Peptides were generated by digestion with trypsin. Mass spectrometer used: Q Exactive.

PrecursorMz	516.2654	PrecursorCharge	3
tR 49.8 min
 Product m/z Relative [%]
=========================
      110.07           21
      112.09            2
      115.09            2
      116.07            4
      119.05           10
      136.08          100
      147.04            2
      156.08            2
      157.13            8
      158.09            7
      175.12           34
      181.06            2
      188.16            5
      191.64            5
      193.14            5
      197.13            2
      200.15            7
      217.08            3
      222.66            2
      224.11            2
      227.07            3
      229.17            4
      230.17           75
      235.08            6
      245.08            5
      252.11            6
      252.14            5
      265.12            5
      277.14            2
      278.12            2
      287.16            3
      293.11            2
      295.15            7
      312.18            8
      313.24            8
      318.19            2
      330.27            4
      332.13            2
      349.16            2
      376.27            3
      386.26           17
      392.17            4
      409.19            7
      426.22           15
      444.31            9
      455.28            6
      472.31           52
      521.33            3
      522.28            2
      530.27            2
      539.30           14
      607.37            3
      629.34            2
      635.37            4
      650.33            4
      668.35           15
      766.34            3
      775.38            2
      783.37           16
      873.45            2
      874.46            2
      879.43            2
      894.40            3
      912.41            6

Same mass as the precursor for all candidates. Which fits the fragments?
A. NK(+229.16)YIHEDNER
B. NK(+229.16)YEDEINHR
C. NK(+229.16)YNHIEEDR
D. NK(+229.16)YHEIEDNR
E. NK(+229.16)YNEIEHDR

B, sequence NK(+229.16)YEDEINHR. Ion types: b and y; matched: 5 for A, 11 for B, 5 for C, 5 for D and 5 for E.

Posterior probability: 99%
Identified fragments: {"immonium Y": 136.08, "intact tag": 230.17, "b2+": 472.31, "y1+": 175.12, "immonium H": 110.07, "y6+": 783.37, "y3+": 426.22, "y5+": 668.35, "y4+": 539.30, "a2+": 444.31, "y2+": 312.18, "y3-NH3+": 409.19, "y1-NH3+": 158.09, "y2-NH3+": 295.15, "b2-NH3+": 455.28, "int. NH": 252.11, "y7+": 912.41, "int. YE-CO": 265.12, "int. ED": 245.08, "b3+": 635.37, "y5-H2O+": 650.33, "y7-H2O+": 894.40, "int. ED-CO": 217.08, "int. ED-H2O": 227.07, "a3+": 607.37, "y6-NH3+": 766.34, "int. K(+229.16)Y": 521.33, "int. YE": 293.11, "immonium R-NH3": 112.09, "b5+": 879.43, "int. NH-CO": 224.11, "b3++": 318.19, "y4-NH3+": 522.28}